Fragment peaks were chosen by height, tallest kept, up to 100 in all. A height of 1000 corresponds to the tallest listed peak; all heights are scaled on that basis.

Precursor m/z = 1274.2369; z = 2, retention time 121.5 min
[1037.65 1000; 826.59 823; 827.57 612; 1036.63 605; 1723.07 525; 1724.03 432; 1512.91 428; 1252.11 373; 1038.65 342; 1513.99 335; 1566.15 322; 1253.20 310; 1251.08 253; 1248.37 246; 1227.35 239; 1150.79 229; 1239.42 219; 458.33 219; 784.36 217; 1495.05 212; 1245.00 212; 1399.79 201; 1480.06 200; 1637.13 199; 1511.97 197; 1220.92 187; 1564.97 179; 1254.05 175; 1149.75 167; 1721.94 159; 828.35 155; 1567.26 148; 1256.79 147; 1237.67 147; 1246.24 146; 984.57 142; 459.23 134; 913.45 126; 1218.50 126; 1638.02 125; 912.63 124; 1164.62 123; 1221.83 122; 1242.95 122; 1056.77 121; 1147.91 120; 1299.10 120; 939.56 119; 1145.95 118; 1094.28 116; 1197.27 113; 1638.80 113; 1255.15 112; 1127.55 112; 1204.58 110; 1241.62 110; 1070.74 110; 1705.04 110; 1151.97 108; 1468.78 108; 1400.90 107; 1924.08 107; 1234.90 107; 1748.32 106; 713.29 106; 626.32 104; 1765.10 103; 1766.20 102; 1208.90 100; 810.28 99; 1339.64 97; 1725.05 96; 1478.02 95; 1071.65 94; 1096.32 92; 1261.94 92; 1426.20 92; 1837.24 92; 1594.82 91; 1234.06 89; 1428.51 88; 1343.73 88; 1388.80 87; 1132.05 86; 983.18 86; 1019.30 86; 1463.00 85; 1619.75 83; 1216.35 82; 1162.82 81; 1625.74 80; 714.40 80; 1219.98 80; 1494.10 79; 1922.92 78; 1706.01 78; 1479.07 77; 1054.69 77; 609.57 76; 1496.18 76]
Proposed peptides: {"[TMT6plex]-EVPASAQASGK[Acetyl]TLPIPVQITLR": "very high, 99%"}
Modified residues: a TMT 6/10/11-plex tag on the N-terminus and acetylation on K11 | Molecular formula: C111[13C]4H196N29[15N]O34 | Error: -1.7 ppm | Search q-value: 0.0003 | Protein: Histone acetyltransferase KAT5 (KAT5, Q92993) | Measured neutral mass: 2546.459 Da | Residues the ladder does not order: E1-V2, P3-A4, K11-T12, P16-R22
Identified fragments: 826.59 (y7), 939.56 (y8), 1036.63 (y9), 1149.75 (y10), 1478.02 (y13), 1564.97 (y14), 458.33 (b2), 626.32 (b4), 713.29 (b5), 784.36 (b6), 912.63 (b7), 1070.74 (b9), 1127.55 (b10), 1511.97 (b13), 1721.94 (b15), 609.57 (b4-NH3), 1494.10 (b13-H2O), 1705.04 (b15-NH3), 1071.65 (b9 M+1), 1479.07 (y13 M+1), 1706.01 (b15-NH3 M+1)

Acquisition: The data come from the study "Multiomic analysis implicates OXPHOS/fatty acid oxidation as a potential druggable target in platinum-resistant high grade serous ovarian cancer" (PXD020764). Species sampled: Homo sapiens. Cell lysates digested, acetyl-lysine peptides enriched with an antibody, TMT-10plex labelled with a pooled bridge channel, analysed by LC-MS/MS on an Orbitrap Fusion. Sample conditions: material: cells; health: high grade serous ovarian cancer; extract: acetyl-lysine peptide enrichment (acetylome); multiplexed conditions: cell line pairs (platinum-sensitive and resistant), carboplatin 8 h, 24 h or vehicle, plus bridge channel. Proteins were cut into peptides with trypsin. Fragmentation: CID; instrument: Orbitrap Fusion. Fragments were measured at unit resolution, so match them within 0.5 m/z.